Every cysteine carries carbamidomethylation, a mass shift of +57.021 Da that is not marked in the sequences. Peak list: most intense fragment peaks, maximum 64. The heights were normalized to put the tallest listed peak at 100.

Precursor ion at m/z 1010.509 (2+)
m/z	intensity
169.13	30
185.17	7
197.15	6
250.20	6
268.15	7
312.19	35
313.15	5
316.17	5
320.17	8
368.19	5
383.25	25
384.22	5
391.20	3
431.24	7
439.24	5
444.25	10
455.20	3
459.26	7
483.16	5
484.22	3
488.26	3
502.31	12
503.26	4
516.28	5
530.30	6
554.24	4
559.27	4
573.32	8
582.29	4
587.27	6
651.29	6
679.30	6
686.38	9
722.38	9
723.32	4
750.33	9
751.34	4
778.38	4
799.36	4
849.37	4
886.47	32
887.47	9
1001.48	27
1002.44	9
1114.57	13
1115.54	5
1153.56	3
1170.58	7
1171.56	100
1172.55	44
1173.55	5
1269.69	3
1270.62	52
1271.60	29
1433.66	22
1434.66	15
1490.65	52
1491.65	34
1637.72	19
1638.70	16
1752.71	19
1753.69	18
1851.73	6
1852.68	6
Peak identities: [(185.17, "y1"), (316.17, "y2"), (444.25, "y3"), (573.32, "y4"), (686.38, "y5"), (799.36, "y6"), (886.47, "y7"), (1114.57, "y9"), (1171.56, "y10"), (1270.62, "y11"), (1433.66, "y12"), (1490.65, "y13"), (1637.72, "y14"), (1752.71, "y15"), (169.13, "b2"), (268.15, "b3"), (383.25, "b4"), (530.30, "b5"), (587.27, "b6"), (750.33, "b7"), (849.37, "b8"), (1153.56, "y10-18"), (250.20, "b3-18"), (502.31, "a5"), (559.27, "a6"), (722.38, "a7"), (384.22, "b4+i"), (751.34, "b7+i"), (887.47, "y7+i"), (1115.54, "y9+i"), (1172.55, "y10+i"), (1271.60, "y11+i"), (1434.66, "y12+i"), (1491.65, "y13+i"), (1638.70, "y14+i"), (1753.69, "y15+i")]
Peptide candidates:
  APVDFGYVGIDSILEQMR(+10.01), probability 99%
PTMs: a heavy SILAC label on R18; Species: Homo sapiens; Observed mass: 2019.003 Da

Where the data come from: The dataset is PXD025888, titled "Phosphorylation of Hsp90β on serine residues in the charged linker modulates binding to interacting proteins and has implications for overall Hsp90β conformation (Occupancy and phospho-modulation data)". The sample analysed here came from Homo sapiens. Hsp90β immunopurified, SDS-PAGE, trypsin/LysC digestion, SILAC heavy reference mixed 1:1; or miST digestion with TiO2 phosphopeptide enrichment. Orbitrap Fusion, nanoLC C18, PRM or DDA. MS instrument: Orbitrap Fusion. Fragment tolerance: 0.5 m/z.